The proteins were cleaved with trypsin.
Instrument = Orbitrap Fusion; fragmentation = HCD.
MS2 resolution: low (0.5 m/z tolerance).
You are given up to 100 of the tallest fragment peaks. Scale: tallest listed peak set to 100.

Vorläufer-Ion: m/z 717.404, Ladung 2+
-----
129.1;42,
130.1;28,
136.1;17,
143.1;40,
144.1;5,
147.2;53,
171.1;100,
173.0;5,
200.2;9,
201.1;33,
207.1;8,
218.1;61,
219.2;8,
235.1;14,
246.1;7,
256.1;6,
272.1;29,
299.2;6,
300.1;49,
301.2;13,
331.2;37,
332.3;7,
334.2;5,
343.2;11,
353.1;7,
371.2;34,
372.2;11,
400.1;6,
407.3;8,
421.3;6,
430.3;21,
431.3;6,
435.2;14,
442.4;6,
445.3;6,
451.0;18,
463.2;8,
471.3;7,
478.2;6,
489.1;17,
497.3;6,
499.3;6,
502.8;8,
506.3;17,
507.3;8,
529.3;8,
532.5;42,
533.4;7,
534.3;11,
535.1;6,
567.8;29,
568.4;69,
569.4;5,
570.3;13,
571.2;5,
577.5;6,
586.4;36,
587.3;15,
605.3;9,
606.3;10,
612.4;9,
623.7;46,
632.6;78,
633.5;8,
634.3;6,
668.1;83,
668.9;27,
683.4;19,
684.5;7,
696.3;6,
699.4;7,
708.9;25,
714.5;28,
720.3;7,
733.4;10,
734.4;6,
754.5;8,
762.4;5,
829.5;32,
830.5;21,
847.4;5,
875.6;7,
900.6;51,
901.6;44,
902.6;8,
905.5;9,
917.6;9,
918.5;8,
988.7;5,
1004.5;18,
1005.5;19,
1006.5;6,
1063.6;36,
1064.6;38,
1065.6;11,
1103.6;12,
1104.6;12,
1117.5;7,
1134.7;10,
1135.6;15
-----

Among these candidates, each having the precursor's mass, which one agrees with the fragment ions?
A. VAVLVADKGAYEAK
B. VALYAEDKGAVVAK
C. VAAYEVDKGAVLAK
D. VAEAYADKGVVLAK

D, which is VAEAYADKGVVLAK. Matched b and y ions by option: 6 for A, 8 for B, 14 for C and 26 for D.

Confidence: 99%
Peak identities:
- y1+, 147.2
- y2+, 218.1
- y3+, 331.2
- y4+, 430.3
- y5+, 529.3
- y6+, 586.4
- y7+, 714.5
- y8+, 829.5
- y9+, 900.6
- y9++, 451.0
- y10+, 1063.6
- y10++, 532.5
- y11+, 1134.7
- y11++, 567.8
- y12++, 632.6
- y13++, 668.1
- b2+, 171.1
- b3+, 300.1
- b4+, 371.2
- b5+, 534.3
- b6+, 605.3
- b7+, 720.3
- b9+, 905.5
- b10+, 1004.5
- b11+, 1103.6
- y1-H2O+, 129.1
- y2-H2O+, 200.2
- y6-H2O+, 568.4
- a2+, 143.1
- a3+, 272.1
- a4+, 343.2
- a5+, 506.3
- imm Y, 136.1
- b4+ iso1, 372.2
- y4+ iso1, 431.3